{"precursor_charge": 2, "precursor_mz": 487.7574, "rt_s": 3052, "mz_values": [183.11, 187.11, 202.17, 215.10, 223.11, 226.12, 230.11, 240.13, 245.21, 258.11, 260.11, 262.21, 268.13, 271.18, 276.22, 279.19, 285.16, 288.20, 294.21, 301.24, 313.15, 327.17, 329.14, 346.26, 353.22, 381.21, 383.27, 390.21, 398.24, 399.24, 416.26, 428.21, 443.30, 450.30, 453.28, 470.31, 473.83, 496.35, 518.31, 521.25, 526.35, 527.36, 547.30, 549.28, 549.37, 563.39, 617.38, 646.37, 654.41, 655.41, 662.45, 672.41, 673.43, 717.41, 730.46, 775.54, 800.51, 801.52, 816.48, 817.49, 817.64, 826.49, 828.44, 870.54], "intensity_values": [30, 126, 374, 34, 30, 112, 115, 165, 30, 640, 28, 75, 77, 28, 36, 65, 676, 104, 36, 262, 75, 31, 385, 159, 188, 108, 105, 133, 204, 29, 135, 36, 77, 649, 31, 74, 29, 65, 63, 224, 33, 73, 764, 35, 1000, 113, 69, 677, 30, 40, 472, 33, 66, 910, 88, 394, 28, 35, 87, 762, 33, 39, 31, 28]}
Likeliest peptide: (carb)-DVAVMQLR (99%)
Mods: carbamylation on the N-terminus
Formula: C40H71N13O13S
Theoretical neutral mass: 973.5015 Da
Cleavages seen: 6 of 7
From protein: Coatomer subunit alpha (COPA, P53621)
Protein positions: 351-358
Measured neutral mass: 973.500 Da
Stretches of unproven order: L7-R8
Assignments: 230.11 (a2) | 258.11 (b2) | 271.18 (y2-NH3) | 288.20 (y2) | 329.14 (b3) | 399.24 (y3-NH3) | 416.26 (y3) | 428.21 (b4) | 547.30 (y4) | 646.37 (y5) | 717.41 (y6) | 816.48 (y7)

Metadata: The sample was taken from Homo sapiens. The proteins underwent trypsin digestion. Fragment ions were generated by HCD.